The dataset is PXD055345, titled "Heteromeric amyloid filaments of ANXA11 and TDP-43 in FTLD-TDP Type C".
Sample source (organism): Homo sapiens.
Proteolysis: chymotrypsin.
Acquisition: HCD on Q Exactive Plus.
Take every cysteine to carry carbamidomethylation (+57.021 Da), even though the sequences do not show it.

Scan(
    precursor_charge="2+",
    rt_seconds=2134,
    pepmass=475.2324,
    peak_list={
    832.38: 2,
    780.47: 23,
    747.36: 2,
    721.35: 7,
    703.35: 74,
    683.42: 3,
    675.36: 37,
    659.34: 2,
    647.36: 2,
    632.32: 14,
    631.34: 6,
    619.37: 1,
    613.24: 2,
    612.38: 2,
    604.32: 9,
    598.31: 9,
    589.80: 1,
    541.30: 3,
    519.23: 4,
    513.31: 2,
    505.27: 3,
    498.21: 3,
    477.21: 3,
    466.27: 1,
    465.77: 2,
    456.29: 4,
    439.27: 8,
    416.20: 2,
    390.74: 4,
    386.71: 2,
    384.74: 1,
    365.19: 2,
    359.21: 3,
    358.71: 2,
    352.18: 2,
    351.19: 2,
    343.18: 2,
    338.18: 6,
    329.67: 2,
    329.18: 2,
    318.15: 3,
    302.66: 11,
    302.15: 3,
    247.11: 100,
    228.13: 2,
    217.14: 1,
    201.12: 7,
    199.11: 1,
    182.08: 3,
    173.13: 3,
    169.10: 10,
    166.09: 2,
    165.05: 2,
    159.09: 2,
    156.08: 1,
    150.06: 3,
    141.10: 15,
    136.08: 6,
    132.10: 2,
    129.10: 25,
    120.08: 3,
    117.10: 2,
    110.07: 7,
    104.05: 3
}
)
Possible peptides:
1. TTRCLAPM - 99%
PTMs: only the fixed ones
Monoisotopic mass: 948.4521 Da
Bond coverage: 6 of 7
Protein match: Trifunctional enzyme subunit alpha, mitochondrial (HADHA, P40939)
Taxon: Homo sapiens
Specificity: one end was not made by the enzyme
Order not fixed by the main ion series: none
Peaks accounted for: 104.05 M immonium; 141.10 int(AP-28); 150.06 y1; 169.10 int(AP); 247.11 y2; 318.15 y3; 343.18 b6-18(2+); 352.18 b6(2+); 359.21 b3; 519.23 b4; 604.32 a5; 632.32 b5; 675.36 a6; 703.35 b6; 747.36 y6